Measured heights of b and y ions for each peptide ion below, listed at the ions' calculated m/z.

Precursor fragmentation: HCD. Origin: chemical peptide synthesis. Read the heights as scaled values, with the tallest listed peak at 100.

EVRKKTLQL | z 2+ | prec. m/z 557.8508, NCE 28
mz 260.160 intens 14 = y2
mz 428.274 intens 9 = b7(2+)
mz 492.303 intens 100 = b8(2+)
mz 493.329 intens 40 = y8(2+)
mz 641.409 intens 12 = b5
mz 742.457 intens 7 = b6
mz 855.541 intens 20 = b7

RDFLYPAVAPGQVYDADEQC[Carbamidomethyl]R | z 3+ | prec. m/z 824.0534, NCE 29
mz 175.119 intens 4 = y1
mz 272.135 intens 1 = b2
mz 335.150 intens 4 = y2
mz 348.179 intens 2 = b5(2+)
mz 396.706 intens 12 = b6(2+)
mz 432.224 intens 8 = b7(2+)
mz 463.208 intens 7 = y3
mz 481.758 intens 6 = b8(2+)
mz 517.277 intens 4 = b9(2+)
mz 528.706 intens 1 = y8(2+)
mz 532.288 intens 7 = b4
mz 578.240 intens 1 = y9(2+)
mz 592.251 intens 18 = y4
mz 642.270 intens 1 = y10(2+)
mz 658.343 intens 1 = b12(2+)
mz 695.351 intens 42 = b5
mz 707.278 intens 13 = y5
mz 707.878 intens 4 = b13(2+)
mz 719.307 intens 52 = y12(2+)
mz 754.825 intens 11 = y13(2+)
mz 778.315 intens 32 = y6
mz 792.404 intens 3 = b6
mz 863.441 intens 48 = b7
mz 888.404 intens 3 = y16(2+)
mz 893.342 intens 33 = y7
mz 962.509 intens 33 = b8
mz 1033.547 intens 100 = b9
mz 1056.405 intens 73 = y8
mz 1155.474 intens 23 = y9
mz 1187.621 intens 5 = b11
mz 1283.532 intens 4 = y10
mz 1315.679 intens 8 = b12
mz 1340.554 intens 10 = y11
mz 1414.748 intens 3 = b13
mz 1437.606 intens 36 = y12
mz 1508.643 intens 7 = y13

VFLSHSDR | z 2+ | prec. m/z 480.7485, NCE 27
mz 175.119 intens 11 = y1
mz 247.144 intens 62 = b2
mz 257.622 intens 9 = y4(2+)
mz 290.146 intens 1 = y2
mz 301.138 intens 19 = y5(2+)
mz 357.680 intens 52 = y6(2+)
mz 360.228 intens 7 = b3
mz 377.178 intens 14 = y3
mz 431.214 intens 66 = y7(2+)
mz 447.260 intens 3 = b4
mz 514.237 intens 26 = y4
mz 601.269 intens 79 = y5
mz 671.351 intens 1 = b6
mz 714.353 intens 100 = y6
mz 786.378 intens 3 = b7
mz 861.421 intens 16 = y7

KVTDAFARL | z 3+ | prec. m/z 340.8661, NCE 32
mz 132.102 intens 4 = y1
mz 228.171 intens 8 = b2
mz 253.658 intens 3 = y4(2+)
mz 288.203 intens 9 = y2
mz 329.218 intens 8 = b3
mz 359.240 intens 100 = y3
mz 444.245 intens 21 = b4
mz 445.248 intens 5 = b8(2+)
mz 506.309 intens 41 = y4
mz 515.282 intens 8 = b5
mz 577.346 intens 4 = y5

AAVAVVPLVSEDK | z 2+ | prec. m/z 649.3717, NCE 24
mz 143.081 intens 8 = b2
mz 147.113 intens 1 = y1
mz 242.150 intens 42 = b3
mz 262.140 intens 1 = y2
mz 313.187 intens 51 = b4
mz 391.182 intens 1 = y3
mz 394.213 intens 3 = y7(2+)
mz 412.255 intens 56 = b5
mz 443.748 intens 2 = y8(2+)
mz 478.214 intens 7 = y4
mz 493.282 intens 1 = y9(2+)
mz 511.324 intens 21 = b6
mz 528.800 intens 1 = y10(2+)
mz 577.283 intens 2 = y5
mz 578.335 intens 5 = y11(2+)
mz 608.377 intens 1 = b7
mz 613.853 intens 1 = y12(2+)
mz 690.367 intens 1 = y6
mz 721.461 intens 1 = b8
mz 787.420 intens 100 = y7
mz 820.529 intens 1 = b9
mz 886.488 intens 61 = y8
mz 907.561 intens 1 = b10
mz 985.556 intens 39 = y9
mz 1056.594 intens 39 = y10
mz 1155.662 intens 3 = y11

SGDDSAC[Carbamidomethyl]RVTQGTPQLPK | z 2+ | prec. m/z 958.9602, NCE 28
mz 147.113 intens 3 = y1
mz 244.166 intens 100 = y2
mz 357.250 intens 16 = y3
mz 485.308 intens 2 = y4
mz 582.361 intens 50 = y5
mz 668.283 intens 12 = b13(2+)
mz 716.810 intens 4 = b14(2+)
mz 740.430 intens 10 = y7
mz 771.906 intens 45 = y14(2+)
mz 780.839 intens 26 = b15(2+)
mz 829.420 intens 40 = y15(2+)
mz 837.381 intens 28 = b16(2+)
mz 849.316 intens 3 = b8
mz 868.489 intens 2 = y8
mz 886.933 intens 3 = y16(2+)
mz 948.384 intens 6 = b9
mz 969.536 intens 6 = y9
mz 1049.432 intens 10 = b10
mz 1177.490 intens 14 = b11
mz 1234.512 intens 3 = b12
mz 1335.559 intens 60 = b13
mz 1560.671 intens 6 = b15
mz 1673.755 intens 26 = b16

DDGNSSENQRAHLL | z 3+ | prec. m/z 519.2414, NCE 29
mz 132.102 intens 6 = y1
mz 231.061 intens 50 = b2
mz 245.186 intens 10 = y2
mz 288.083 intens 9 = b3
mz 369.224 intens 1 = y6(2+)
mz 382.245 intens 5 = y3
mz 402.126 intens 4 = b4
mz 426.246 intens 9 = y7(2+)
mz 453.282 intens 2 = y4
mz 489.158 intens 2 = b5
mz 490.767 intens 21 = y8(2+)
mz 534.283 intens 36 = y9(2+)
mz 577.799 intens 70 = y10(2+)
mz 609.383 intens 4 = y5
mz 634.821 intens 21 = y11(2+)
mz 656.269 intens 2 = b12(2+)
mz 663.331 intens 100 = y12(2+)
mz 720.845 intens 5 = y13(2+)
mz 737.442 intens 2 = y6
mz 851.485 intens 4 = y7
mz 980.527 intens 2 = y8
mz 1067.559 intens 2 = y9
mz 1154.591 intens 1 = y10

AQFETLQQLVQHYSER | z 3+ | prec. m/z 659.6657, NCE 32
mz 175.119 intens 15 = y1
mz 200.103 intens 100 = b2
mz 304.162 intens 5 = y2
mz 346.162 intens 4 = y5(2+)
mz 347.171 intens 12 = b3
mz 391.194 intens 20 = y3
mz 410.191 intens 2 = y6(2+)
mz 459.725 intens 4 = y7(2+)
mz 476.214 intens 2 = b4
mz 516.267 intens 4 = y8(2+)
mz 554.257 intens 25 = y4
mz 577.262 intens 1 = b5
mz 580.296 intens 8 = y9(2+)
mz 644.326 intens 13 = y10(2+)
mz 690.346 intens 1 = b6
mz 691.316 intens 38 = y5
mz 700.868 intens 21 = y11(2+)
mz 751.392 intens 34 = y12(2+)
mz 815.913 intens 20 = y13(2+)
mz 818.404 intens 1 = b7
mz 819.374 intens 50 = y6
mz 889.447 intens 48 = y14(2+)
mz 918.443 intens 41 = y7
mz 946.463 intens 1 = b8
mz 953.476 intens 1 = y15(2+)
mz 1031.527 intens 28 = y8
mz 1159.585 intens 28 = y9
mz 1287.644 intens 16 = y10
mz 1400.728 intens 3 = y11
mz 1501.776 intens 3 = y12

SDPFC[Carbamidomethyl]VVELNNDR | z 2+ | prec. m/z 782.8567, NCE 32
mz 175.119 intens 18 = y1
mz 203.066 intens 3 = b2
mz 290.146 intens 3 = y2
mz 300.119 intens 14 = b3
mz 404.189 intens 6 = y3
mz 447.187 intens 8 = b4
mz 518.232 intens 24 = y4
mz 559.767 intens 2 = y9(2+)
mz 607.218 intens 10 = b5
mz 631.316 intens 36 = y5
mz 633.301 intens 2 = y10(2+)
mz 681.827 intens 21 = y11(2+)
mz 706.286 intens 9 = b6
mz 739.341 intens 1 = y12(2+)
mz 760.358 intens 61 = y6
mz 805.355 intens 3 = b7
mz 859.427 intens 100 = y7
mz 934.398 intens 1 = b8
mz 958.495 intens 60 = y8
mz 1118.526 intens 77 = y9
mz 1265.594 intens 21 = y10
mz 1275.567 intens 1 = b11
mz 1362.647 intens 7 = y11

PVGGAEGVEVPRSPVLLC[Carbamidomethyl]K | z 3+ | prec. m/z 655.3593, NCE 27
mz 147.113 intens 3 = y1
mz 197.128 intens 20 = b2
mz 254.150 intens 3 = b3
mz 307.143 intens 8 = y2
mz 311.171 intens 2 = b4
mz 382.208 intens 2 = b5
mz 420.228 intens 2 = y3
mz 511.251 intens 3 = b6
mz 533.312 intens 2 = y4
mz 535.313 intens 2 = y9(2+)
mz 574.807 intens 1 = b12(2+)
mz 584.847 intens 4 = y10(2+)
mz 649.368 intens 5 = y11(2+)
mz 667.341 intens 1 = b8
mz 698.903 intens 1 = y12(2+)
mz 716.383 intens 2 = b15(2+)
mz 727.413 intens 8 = y13(2+)
mz 772.925 intens 4 = b16(2+)
mz 791.935 intens 7 = y14(2+)
mz 796.384 intens 2 = b9
mz 827.453 intens 4 = y15(2+)
mz 829.467 intens 3 = b17(2+)
mz 855.964 intens 6 = y16(2+)
mz 884.475 intens 100 = y17(2+)
mz 895.452 intens 1 = b10
mz 909.483 intens 1 = b18(2+)
mz 934.009 intens 19 = y18(2+)
mz 1069.619 intens 3 = y9
mz 1235.638 intens 1 = b13
mz 1297.730 intens 1 = y11

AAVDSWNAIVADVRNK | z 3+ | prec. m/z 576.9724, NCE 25
mz 143.081 intens 12 = b2
mz 147.113 intens 1 = y1
mz 242.150 intens 6 = b3
mz 258.666 intens 1 = y4(2+)
mz 357.177 intens 3 = b4
mz 401.233 intens 1 = y7(2+)
mz 417.257 intens 1 = y3
mz 444.209 intens 1 = b5
mz 457.775 intens 1 = y8(2+)
mz 493.293 intens 1 = y9(2+)
mz 516.325 intens 3 = y4
mz 550.315 intens 5 = y10(2+)
mz 631.352 intens 2 = y5
mz 643.354 intens 12 = y11(2+)
mz 686.870 intens 37 = y12(2+)
mz 702.389 intens 4 = y6
mz 744.384 intens 100 = y13(2+)
mz 793.918 intens 66 = y14(2+)
mz 801.458 intens 7 = y7
mz 815.368 intens 1 = b8
mz 829.436 intens 6 = y15(2+)
mz 914.542 intens 3 = y8
mz 985.579 intens 1 = y9
mz 1099.622 intens 1 = y10

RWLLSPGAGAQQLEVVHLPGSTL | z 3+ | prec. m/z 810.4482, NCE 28
mz 132.102 intens 13 = y1
mz 233.150 intens 32 = y2
mz 405.735 intens 4 = b7(2+)
mz 441.253 intens 7 = b8(2+)
mz 456.272 intens 13 = b3
mz 469.764 intens 30 = b9(2+)
mz 474.256 intens 100 = y5
mz 505.283 intens 18 = b10(2+)
mz 569.356 intens 47 = b4
mz 587.340 intens 25 = y6
mz 633.341 intens 41 = b12(2+)
mz 656.388 intens 79 = b5
mz 689.883 intens 31 = b13(2+)
mz 724.399 intens 27 = y7
mz 754.404 intens 16 = b14(2+)
mz 803.939 intens 14 = b15(2+)
mz 810.462 intens 26 = b7
mz 823.467 intens 17 = y8
mz 881.499 intens 37 = b8
mz 887.478 intens 10 = y18(2+)
mz 922.002 intens 38 = b17(2+)
mz 938.521 intens 39 = b9
mz 978.544 intens 36 = b18(2+)
mz 1009.558 intens 58 = b10
mz 1051.578 intens 40 = y10
mz 1055.581 intens 6 = b20(2+)
mz 1099.097 intens 7 = b21(2+)
mz 1137.616 intens 31 = b11
mz 1149.621 intens 3 = b22(2+)
mz 1164.662 intens 28 = y11
mz 1265.675 intens 15 = b12
mz 1292.721 intens 11 = y12
mz 1507.802 intens 4 = b14
mz 1705.938 intens 6 = b16

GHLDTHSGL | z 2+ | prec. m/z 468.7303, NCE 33
mz 132.102 intens 9 = y1
mz 189.123 intens 8 = y2
mz 195.088 intens 100 = b2
mz 212.103 intens 1 = b4(2+)
mz 276.155 intens 5 = y3
mz 308.172 intens 12 = b3
mz 331.156 intens 19 = b6(2+)
mz 374.672 intens 14 = b7(2+)
mz 403.183 intens 7 = b8(2+)
mz 413.214 intens 11 = y4
mz 423.199 intens 9 = b4
mz 440.220 intens 10 = y8(2+)
mz 514.262 intens 11 = y5
mz 524.246 intens 9 = b5
mz 629.289 intens 14 = y6
mz 661.305 intens 3 = b6
mz 742.373 intens 19 = y7
mz 805.359 intens 1 = b8

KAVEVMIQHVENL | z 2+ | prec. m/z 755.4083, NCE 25
mz 132.102 intens 3 = y1
mz 200.139 intens 13 = b2
mz 246.145 intens 18 = y2
mz 299.208 intens 18 = b3
mz 375.187 intens 16 = y3
mz 428.250 intens 16 = b4
mz 474.256 intens 8 = y4
mz 518.784 intens 46 = b9(2+)
mz 527.319 intens 30 = b5
mz 568.318 intens 44 = b10(2+)
mz 611.315 intens 28 = y5
mz 632.840 intens 100 = b11(2+)
mz 655.842 intens 1 = y11(2+)
mz 658.359 intens 18 = b6
mz 689.861 intens 86 = b12(2+)
mz 739.373 intens 20 = y6
mz 771.443 intens 26 = b7
mz 852.457 intens 15 = y7
mz 899.502 intens 21 = b8
mz 983.498 intens 23 = y8
mz 1036.561 intens 16 = b9
mz 1082.566 intens 14 = y9
mz 1135.629 intens 24 = b10
mz 1211.609 intens 10 = y10
mz 1264.672 intens 7 = b11
mz 1310.677 intens 8 = y11
mz 1381.714 intens 7 = y12